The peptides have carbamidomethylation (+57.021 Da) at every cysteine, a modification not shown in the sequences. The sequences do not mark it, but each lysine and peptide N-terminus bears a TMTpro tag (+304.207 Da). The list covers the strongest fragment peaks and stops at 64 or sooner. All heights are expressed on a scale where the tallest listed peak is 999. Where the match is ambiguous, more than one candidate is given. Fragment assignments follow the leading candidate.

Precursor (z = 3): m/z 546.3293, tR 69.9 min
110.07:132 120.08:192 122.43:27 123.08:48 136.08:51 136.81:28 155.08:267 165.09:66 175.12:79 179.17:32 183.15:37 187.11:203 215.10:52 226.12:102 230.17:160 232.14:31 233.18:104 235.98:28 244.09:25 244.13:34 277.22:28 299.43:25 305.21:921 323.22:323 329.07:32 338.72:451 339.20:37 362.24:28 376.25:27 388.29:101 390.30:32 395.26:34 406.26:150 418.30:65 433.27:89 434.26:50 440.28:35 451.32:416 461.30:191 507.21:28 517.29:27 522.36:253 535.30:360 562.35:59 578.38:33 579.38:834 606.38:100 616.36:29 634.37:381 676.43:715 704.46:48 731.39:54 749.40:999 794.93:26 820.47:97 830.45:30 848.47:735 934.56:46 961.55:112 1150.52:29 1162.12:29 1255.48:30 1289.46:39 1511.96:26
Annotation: 451.32 (y1) | 522.36 (y2) | 579.38 (y3) | 676.43 (y4) | 338.72 (y4²⁺) | 395.26 (y5²⁺) | 616.36 (y9²⁺) | 406.26 (b1) | 535.30 (b2) | 634.37 (b3) | 749.40 (b4) | 848.47 (b5) | 961.55 (b6) | 562.35 (y3-NH3) | 517.29 (b2-H2O) | 731.39 (b4-H2O) | 830.45 (b5-H2O) | 606.38 (a3) | 820.47 (a5) | 155.08 (internal-PG) | 187.11 (internal-VN(deam)-CO) | 215.10 (internal-VN(deam)) | 226.12 (internal-PGA) | 339.20 (internal-LPGA) | 305.21 (whole tag)
Candidate: TEVN(deam)VLPGAK
Estimated confidence: 0.99
Chemical formula: C61[13C]14H127N13[15N]4O22; Explained intensity: 75%; From protein: Inter-alpha-trypsin inhibitor heavy chain H2 (ITIH2, P19823); Taxon: Homo sapiens; Measured neutral mass: 1635.966 Da

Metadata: Sample species: Homo sapiens. Digestion protease: trypsin. Spectra were acquired by HCD fragmentation; the instrument was Orbitrap Exploris 480.